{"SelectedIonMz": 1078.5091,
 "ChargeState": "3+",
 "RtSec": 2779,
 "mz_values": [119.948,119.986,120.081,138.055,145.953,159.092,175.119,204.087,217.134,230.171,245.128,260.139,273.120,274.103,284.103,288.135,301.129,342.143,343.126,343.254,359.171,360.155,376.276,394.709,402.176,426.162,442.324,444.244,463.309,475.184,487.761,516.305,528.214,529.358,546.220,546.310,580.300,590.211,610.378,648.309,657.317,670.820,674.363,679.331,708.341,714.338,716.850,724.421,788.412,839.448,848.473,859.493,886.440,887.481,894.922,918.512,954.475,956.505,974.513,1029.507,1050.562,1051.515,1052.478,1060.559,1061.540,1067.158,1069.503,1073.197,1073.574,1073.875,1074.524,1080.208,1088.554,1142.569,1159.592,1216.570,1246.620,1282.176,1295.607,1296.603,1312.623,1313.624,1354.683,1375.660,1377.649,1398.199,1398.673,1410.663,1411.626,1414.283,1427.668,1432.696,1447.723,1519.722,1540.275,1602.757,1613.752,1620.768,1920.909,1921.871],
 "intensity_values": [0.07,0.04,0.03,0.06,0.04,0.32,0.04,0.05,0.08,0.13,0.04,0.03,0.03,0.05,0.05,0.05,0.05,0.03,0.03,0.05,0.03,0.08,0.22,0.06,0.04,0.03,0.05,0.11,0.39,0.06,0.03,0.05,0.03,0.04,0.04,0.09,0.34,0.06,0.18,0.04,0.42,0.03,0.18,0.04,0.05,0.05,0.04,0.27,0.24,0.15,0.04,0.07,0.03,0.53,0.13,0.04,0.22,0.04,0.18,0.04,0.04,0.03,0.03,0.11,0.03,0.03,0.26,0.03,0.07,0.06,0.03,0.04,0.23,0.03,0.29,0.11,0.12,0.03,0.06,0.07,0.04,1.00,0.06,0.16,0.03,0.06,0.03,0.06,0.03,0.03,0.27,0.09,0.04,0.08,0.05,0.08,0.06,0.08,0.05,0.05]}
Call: (+229.16)-TSQQNVSNASEGSTWNPFDDDNFSK(+229.16)
Match confidence: very high
Mods: a TMT 6/10/11-plex tag on the N-terminus and a TMT 6/10/11-plex tag on K25 | Error: +3.2 ppm | Share of listed intensity explained: 74% | Bond coverage: 22 of 24 | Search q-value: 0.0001 | Observed mass: 3232.505 Da | Residues whose order the peaks leave open: T1-Q3
Peak identities:
mz,ion
1313.624,y9
887.481,b6
657.317,y9++
463.309,y2
159.092,imm(W)
1159.592,b9
724.421,y4
1427.668,y10
1069.503,y7
788.412,b5
1088.554,b8
376.276,y1
954.475,y6
610.378,y3
674.363,b4
974.513,b7
1375.660,b11
839.448,y5
230.171,cleaved tag
1246.620,b10
1060.559,a8
1216.570,y8
546.310,b3
1432.696,b12
1602.757,b14-H2O
360.155,internal PFD
1519.722,b13
217.134,internal PF-CO
1620.768,b14
1296.603,y9-NH3
1295.607,y9-H2O
590.211,internal PFDDD
1613.752,y11
475.184,internal PFDD
274.103,internal SEG
1920.909,b16
301.129,internal WN
288.135,internal TW
714.338,y10++
648.309,y9-H2O++
402.176,internal TWN
956.505,b7-H2O
245.128,internal PF
273.120,internal SNA
1052.478,y7-NH3
359.171,internal NPF
260.139,internal TW-CO
1142.569,b9-NH3
120.081,imm(F)

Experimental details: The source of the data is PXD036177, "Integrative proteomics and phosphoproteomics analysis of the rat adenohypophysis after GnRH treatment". The sample material stems from Rattus norvegicus. Conditions of this sample: material: adenohypophysis; multiplexed conditions: negative control and GnRH (gonadorelin) treated. Proteins were digested with trypsin. Acquisition details: instrument Q Exactive HF, fragmentation HCD.